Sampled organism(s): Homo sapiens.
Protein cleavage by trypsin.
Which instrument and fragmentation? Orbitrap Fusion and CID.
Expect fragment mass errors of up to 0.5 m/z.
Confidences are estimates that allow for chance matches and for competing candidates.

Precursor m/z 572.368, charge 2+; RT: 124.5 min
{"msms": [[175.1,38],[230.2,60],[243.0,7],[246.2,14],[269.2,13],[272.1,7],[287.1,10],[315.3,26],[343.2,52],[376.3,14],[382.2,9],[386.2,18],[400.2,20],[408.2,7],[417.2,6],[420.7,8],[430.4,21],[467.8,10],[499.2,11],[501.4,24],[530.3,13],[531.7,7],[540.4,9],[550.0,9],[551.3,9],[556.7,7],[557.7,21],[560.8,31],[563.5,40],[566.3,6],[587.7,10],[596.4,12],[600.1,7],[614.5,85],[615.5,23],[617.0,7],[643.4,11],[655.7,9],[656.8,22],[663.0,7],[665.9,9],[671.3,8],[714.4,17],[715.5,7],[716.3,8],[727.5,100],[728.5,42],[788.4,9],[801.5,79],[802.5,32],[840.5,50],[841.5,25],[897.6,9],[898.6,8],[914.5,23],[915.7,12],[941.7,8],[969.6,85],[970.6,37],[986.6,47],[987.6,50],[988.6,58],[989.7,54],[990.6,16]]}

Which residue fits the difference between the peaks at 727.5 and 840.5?
Gap: 113.0 | Match: leucine or isoleucine (L/I) | Residue mass: 113.1

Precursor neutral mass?
Take the m/z, subtract 1.00728, multiply what remains by 2, and you get 1142.721 Da.

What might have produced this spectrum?
[+229.1629]-ILTGLLER - 98%

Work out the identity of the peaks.
y1	175.1
y2-NH3	287.1
a1	315.3
b1	343.2
y3-NH3	400.2
y3	417.2
y4	530.3
precursor-H2O²⁺	563.5
b4-H2O	596.4
b4	614.5
b4 iso1	615.5
y6-NH3	671.3
b5	727.5
b5 iso1	728.5
y7	801.5
y7 iso1	802.5
b6	840.5
b6 iso1	841.5
b7	969.6
b7 iso1	970.6

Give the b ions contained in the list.
b1, b4, b5, b6 and b7.